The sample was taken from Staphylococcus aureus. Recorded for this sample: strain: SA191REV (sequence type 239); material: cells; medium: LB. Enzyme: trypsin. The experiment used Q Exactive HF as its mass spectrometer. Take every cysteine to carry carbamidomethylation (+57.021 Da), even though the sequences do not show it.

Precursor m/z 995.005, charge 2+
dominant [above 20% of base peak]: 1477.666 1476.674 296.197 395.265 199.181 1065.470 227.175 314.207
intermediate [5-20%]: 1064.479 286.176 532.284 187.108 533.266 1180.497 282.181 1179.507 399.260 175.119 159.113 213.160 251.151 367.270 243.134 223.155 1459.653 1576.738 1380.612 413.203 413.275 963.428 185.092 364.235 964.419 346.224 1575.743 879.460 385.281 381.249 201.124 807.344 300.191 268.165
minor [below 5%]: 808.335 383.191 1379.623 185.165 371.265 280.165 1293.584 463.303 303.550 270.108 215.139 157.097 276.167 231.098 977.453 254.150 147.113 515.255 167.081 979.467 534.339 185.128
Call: LISVVPSIDTGVCDQQ(deam)TR
Reliability: weak, 45%
Not ruled out: LISVVPSIDTGVCDQ(deam)QTR, weak, 40%
The site of the modification is ambiguous.
Assignments (first sequence): GV internal = 157.097, SV-CO internal = 159.113, PS-H2O internal = 167.081, y1 = 175.119, PS internal = 185.092, SV internal = 187.108, a2 = 199.181, IS internal = 201.124, b2 = 227.175, Q(deam)T internal = 231.098, SVV-H2O internal = 268.165, y2 = 276.167, ISV-H2O internal = 282.181, SVV internal = 286.176, b3-H2O = 296.197, ISV internal = 300.191, b3 = 314.207, a4 = 385.281, b4-H2O = 395.265, ISVV internal = 399.260, PSID internal = 413.203, b4 = 413.275, y4-H2O = 515.255, y4 = 533.266, y6 = 808.335, y8 = 964.419, y9 = 1065.470, y10 = 1180.497, y11 = 1293.584, y12 = 1380.612, y13-H2O = 1459.653, y13 = 1477.666, y14 = 1576.738